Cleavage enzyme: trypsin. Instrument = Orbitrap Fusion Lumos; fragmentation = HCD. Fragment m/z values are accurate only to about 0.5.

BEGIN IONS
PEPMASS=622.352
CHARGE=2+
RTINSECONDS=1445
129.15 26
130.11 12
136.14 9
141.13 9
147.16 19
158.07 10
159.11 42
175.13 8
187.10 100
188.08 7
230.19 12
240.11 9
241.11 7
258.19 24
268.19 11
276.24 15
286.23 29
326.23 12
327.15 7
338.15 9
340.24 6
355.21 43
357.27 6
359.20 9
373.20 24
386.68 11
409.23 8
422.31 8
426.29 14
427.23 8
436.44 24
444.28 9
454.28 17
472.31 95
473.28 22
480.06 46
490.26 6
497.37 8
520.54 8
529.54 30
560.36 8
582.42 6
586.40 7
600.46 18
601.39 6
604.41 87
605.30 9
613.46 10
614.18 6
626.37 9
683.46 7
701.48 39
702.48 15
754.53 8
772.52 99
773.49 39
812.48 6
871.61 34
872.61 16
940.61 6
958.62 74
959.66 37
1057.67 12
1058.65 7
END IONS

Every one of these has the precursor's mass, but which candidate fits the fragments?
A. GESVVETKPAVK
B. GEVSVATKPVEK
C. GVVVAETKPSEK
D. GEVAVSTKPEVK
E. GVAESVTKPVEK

Selected: B, GEVSVATKPVEK.

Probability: 99%
Peaks accounted for: 129.15 = y1-H2O | 147.16 = y1 | 159.11 = a2 | 187.10 = b2 | 258.19 = a3 or y2-H2O | 268.19 = b3-H2O | 276.24 = y2 | 286.23 = b3 | 355.21 = b4-H2O | 357.27 = y3-H2O | 373.20 = b4 | 436.44 = y8++ | 444.28 = a5 | 454.28 = b5-H2O or y4-H2O | 472.31 = y4 or b5 | 480.06 = y9++ | 520.54 = y10-H2O++ | 529.54 = y10++ | 582.42 = y5-H2O | 600.46 = y5 | 601.39 = y5 M+1 | 613.46 = precursor-H2O++ | 626.37 = b7-H2O | 683.46 = y6-H2O | 701.48 = y6 | 702.48 = y6 M+1 | 772.52 = y7 | 773.49 = y7 M+1 | 871.61 = y8 | 872.61 = y8 M+1 | 958.62 = y9 | 959.66 = y9 M+1 | 1057.67 = y10 | 1058.65 = y10 M+1